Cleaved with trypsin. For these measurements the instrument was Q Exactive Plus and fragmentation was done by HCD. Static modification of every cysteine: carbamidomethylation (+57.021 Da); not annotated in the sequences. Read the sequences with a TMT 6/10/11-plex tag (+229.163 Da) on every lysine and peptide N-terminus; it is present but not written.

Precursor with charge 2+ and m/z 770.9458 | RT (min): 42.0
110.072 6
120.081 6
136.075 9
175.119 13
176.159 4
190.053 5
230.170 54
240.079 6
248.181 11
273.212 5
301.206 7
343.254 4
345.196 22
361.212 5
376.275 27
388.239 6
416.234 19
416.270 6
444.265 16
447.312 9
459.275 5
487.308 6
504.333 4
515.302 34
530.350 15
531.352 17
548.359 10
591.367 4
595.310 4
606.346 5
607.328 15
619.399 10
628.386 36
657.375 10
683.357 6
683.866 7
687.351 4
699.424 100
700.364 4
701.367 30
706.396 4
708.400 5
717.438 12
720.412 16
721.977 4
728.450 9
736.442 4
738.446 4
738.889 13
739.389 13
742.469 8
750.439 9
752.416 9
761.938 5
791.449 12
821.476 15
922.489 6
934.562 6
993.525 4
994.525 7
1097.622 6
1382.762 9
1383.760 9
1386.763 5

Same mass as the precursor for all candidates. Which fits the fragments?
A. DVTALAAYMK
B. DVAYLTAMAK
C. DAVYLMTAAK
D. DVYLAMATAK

D: DVYLAMATAK.

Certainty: firm, 99%
Fragment annotation: cleaved tag 230.170; y1 376.275; b1 345.196; b4 720.412; b2 444.265; y3-18 530.350; b3 607.328; y6 821.476; b5 791.449; y4 619.399; y3 548.359; y5 750.439; Imm-Y 136.075; y2 447.312; b6 922.489; y7 934.562; y8 1097.622; a2 416.270; parent-18^2 761.938; b7 993.525